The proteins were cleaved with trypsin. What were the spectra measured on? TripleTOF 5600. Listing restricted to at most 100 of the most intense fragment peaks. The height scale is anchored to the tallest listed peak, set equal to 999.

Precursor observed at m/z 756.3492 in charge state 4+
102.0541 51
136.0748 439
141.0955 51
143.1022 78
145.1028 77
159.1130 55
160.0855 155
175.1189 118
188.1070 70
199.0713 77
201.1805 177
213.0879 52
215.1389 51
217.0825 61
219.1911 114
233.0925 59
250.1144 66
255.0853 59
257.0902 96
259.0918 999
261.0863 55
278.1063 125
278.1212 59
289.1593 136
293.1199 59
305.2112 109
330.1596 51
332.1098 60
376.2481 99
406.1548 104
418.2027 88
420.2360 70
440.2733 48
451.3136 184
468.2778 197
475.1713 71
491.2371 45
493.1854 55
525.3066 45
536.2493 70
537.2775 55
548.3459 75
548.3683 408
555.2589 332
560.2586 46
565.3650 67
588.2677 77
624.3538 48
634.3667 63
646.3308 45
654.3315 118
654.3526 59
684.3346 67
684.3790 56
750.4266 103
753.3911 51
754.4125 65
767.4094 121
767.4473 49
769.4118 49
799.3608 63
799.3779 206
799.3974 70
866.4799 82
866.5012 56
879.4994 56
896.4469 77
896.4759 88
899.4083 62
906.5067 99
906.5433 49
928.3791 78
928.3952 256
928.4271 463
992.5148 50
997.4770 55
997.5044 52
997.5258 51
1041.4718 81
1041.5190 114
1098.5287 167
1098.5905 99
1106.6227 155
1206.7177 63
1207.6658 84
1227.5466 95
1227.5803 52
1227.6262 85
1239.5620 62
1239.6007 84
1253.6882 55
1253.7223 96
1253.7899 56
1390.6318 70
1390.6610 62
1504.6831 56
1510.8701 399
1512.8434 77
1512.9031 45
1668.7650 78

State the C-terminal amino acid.
Arginine [R].

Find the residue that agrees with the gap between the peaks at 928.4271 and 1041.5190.
Delta = 113.0919; match: leucine or isoleucine (L/I) (residue mass 113.0841).

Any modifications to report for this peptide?
Yes, modified as follows: an iTRAQ 8-plex tag on the N-terminus.

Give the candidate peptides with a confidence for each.
[+304.2054]-YSEDEIQSVYNYETTELVHENR
Probability: 99%

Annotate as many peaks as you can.
y1 (175.1189); y2 (289.1593); y3 (418.2027); y4 (555.2589); y5 (654.3315); y6 (767.4094); y7 (896.4469); y8 (997.5044); y10 (1227.5803); y11 (1390.6610); y12 (1504.6831); b1 (468.2778); b4 (799.3779); b5 (928.4271); b6 (1041.5190); b8-NH3 (1239.5620); a1 (440.2733); int. SED (332.1098); immonium E (102.0541); immonium Y (136.0748); whole tag (305.2112)